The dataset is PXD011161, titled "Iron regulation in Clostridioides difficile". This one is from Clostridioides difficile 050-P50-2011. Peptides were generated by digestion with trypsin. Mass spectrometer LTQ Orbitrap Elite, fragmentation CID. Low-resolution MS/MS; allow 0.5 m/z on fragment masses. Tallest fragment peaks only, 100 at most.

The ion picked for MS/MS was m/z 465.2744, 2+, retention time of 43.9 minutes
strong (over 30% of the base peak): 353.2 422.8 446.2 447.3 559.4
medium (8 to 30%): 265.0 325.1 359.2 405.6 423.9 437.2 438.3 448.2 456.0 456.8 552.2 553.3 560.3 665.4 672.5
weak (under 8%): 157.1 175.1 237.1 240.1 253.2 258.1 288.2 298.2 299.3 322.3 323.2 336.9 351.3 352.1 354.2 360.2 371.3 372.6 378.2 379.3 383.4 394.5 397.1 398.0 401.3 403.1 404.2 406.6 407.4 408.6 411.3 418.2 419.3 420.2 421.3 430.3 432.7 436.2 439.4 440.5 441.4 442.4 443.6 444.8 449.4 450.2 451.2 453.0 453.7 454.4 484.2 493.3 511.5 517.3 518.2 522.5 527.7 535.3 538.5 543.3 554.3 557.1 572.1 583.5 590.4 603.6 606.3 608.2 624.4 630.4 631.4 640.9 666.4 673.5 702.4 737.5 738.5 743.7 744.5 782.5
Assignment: EQIISALR (99%)
PTMs: none
Molecular formula: C40H72N12O13
Matched intensity: 39%
Bond coverage: 6 of 7
Observed mass: 928.534 Da
Fragment assignments: y1 (175.1), y2 (288.2), y3 (359.2), y4 (446.2), y5 (559.4), y6 (672.5), b2 (258.1), b3 (371.3), y7-H2O (782.5), b2-H2O (240.1), b3-H2O (353.2), b6-H2O (624.4), b7-H2O (737.5), precursor-H2O++ (456.0), y4 isotope (447.3), y5 isotope (560.3), y6 isotope (673.5)